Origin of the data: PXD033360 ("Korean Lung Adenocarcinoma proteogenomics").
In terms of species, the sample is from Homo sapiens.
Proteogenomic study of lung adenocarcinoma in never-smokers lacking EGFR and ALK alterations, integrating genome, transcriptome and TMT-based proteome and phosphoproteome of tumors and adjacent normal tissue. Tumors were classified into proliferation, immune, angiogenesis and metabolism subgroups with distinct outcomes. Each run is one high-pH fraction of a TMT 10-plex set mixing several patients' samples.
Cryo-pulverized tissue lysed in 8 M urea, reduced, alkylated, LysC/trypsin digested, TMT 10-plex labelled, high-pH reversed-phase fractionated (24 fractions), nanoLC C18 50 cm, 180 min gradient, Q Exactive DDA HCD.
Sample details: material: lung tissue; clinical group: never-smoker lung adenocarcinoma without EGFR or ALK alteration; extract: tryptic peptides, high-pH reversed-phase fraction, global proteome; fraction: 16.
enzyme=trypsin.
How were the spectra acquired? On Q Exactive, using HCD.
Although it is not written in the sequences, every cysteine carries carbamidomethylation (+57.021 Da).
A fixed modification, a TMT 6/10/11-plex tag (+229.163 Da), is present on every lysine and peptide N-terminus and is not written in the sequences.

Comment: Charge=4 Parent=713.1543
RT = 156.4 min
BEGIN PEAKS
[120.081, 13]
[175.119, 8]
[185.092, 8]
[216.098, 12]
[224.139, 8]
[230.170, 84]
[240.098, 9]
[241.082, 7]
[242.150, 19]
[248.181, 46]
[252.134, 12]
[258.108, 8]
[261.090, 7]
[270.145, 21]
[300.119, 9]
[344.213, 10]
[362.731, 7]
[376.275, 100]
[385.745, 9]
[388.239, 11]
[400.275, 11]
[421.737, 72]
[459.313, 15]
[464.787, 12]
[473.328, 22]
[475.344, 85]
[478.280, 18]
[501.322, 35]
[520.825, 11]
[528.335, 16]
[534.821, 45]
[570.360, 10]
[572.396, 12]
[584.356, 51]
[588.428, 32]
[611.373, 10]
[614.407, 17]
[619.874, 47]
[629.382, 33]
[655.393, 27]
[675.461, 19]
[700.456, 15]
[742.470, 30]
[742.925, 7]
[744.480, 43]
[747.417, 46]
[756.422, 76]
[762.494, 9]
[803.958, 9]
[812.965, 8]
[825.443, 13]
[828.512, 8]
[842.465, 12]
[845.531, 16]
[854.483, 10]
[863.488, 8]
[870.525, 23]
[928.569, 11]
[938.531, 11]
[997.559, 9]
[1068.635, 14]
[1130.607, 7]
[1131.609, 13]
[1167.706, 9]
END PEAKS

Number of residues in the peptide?
Peptide length = 22 residues.

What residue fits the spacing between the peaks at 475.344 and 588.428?
The spacing comes out at 113.084. That corresponds to leucine or isoleucine (L/I), residue mass 113.084.

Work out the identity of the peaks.
376.275 = y1, 475.344 = y2, 588.428 = y3, 675.461 = y4, 762.494 = y5, 344.213 = b1, 842.465 = b5, 421.737 = b5++, 478.280 = b6++, 1068.635 = b7, 534.821 = b7++, 1167.706 = b8, 584.356 = b8++, 619.874 = b9++, 655.393 = b10++, 756.422 = b12++, 812.965 = b13++, 863.488 = b14++, 744.480 = y5-H2O, 845.531 = y6-CH4SO, 825.443 = b5-NH3, 938.531 = b6-NH3, 747.417 = b12-H2O++, 803.958 = b13-H2O++, 854.483 = b14-H2O++, 216.098 = int. TN, 242.150 = int. VAA, 258.108 = int. AAD, 230.170 = tag ion

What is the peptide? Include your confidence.
1) NLRNDLLVAADSITNTM[Oxidation]SSLVK	90%

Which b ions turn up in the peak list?
b1, b5, b6, b7, b8, b9, b10, b12, b13 and b14.